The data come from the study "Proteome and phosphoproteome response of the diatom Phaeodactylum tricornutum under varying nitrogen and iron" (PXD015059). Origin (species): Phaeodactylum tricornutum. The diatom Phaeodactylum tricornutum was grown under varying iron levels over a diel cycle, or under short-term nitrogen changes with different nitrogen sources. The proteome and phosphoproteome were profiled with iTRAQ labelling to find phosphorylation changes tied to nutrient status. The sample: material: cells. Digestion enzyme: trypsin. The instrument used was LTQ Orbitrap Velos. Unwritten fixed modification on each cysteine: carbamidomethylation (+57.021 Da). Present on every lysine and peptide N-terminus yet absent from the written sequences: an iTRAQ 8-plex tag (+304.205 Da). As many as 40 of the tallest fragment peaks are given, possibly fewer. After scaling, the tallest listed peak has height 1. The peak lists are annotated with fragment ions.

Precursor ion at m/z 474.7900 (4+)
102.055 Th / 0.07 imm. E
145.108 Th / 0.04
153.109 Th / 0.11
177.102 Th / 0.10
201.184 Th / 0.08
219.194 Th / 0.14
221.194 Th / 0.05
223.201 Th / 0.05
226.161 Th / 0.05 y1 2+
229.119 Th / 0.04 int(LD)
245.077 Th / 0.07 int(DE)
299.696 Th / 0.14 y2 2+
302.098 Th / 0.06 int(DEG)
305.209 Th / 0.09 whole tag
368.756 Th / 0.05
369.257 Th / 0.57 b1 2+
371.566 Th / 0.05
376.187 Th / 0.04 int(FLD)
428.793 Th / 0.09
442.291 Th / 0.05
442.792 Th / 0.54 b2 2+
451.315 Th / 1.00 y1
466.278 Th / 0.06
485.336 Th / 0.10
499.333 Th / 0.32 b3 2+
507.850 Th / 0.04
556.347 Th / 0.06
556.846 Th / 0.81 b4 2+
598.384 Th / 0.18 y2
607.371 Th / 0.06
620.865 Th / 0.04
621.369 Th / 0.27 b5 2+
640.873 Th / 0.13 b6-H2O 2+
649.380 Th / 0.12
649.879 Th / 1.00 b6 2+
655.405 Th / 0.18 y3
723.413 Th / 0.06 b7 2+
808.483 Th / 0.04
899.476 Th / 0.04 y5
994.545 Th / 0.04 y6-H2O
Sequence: KFLDEGFK
Conf.: 99%
Mods: only the fixed ones
Chemical formula: C68[13C]21H142N19[15N]3O22
Theoretical neutral mass: 1895.1285 Da
Mass error: +1.3 ppm
Matched intensity: 81%
Species: Phaeodactylum tricornutum
Precursor neutral mass: 1895.131 Da
Residues the ladder does not order: none